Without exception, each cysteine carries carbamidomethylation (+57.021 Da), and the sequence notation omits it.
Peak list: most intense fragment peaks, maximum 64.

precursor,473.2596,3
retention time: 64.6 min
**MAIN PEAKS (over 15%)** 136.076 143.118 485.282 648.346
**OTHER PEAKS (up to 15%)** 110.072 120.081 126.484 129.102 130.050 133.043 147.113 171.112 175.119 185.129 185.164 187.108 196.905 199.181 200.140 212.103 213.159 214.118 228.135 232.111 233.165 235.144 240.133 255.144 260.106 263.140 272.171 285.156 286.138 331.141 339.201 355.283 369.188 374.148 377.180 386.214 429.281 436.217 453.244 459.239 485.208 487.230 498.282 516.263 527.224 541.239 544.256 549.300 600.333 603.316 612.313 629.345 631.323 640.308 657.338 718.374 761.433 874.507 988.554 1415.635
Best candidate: GICVNLIYVNPR (prob. 99%)
Explained intensity: 81%
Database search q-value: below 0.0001
Protein's organism: Sordaria macrospora
Neutral mass: 1416.757 Da
Interpreted peaks: 175.12 [y1+]; 272.17 [y2+]; 386.21 [y3+]; 485.28 [y4+]; 648.35 [y5+]; 761.43 [y6+]; 874.51 [y7+]; 988.55 [y8+]; 171.11 [b2+]; 331.14 [b3+]; 544.26 [b5+]; 657.34 [b6+]; 255.14 [y2-NH3+]; 369.19 [y3-NH3+]; 631.32 [y5-NH3+]; 527.22 [b5-NH3+]; 640.31 [b6-NH3+]; 143.12 [a2+]; 516.26 [a5+]; 629.35 [a6+]; 200.14 [internal-NL-CO]; 212.10 [internal-NP]; 214.12 [internal-VN]; 228.14 [internal-NL]; 232.11 [internal-CV-CO]; 235.14 [internal-YV-CO]; 260.11 [internal-CV]; 263.14 [internal-YV]; 374.15 [internal-CVN]; 377.18 [internal-YVN]; 487.23 [internal-ICVN]; 133.04 [imm. C(cam)]; 136.08 [imm. Y]

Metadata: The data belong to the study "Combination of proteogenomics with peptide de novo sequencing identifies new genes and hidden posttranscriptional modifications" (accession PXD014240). Material from Sordaria macrospora was analysed. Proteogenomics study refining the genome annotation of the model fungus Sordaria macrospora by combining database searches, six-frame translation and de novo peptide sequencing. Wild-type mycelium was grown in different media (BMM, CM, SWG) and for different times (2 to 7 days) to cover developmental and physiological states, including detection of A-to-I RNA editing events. The protease here was trypsin.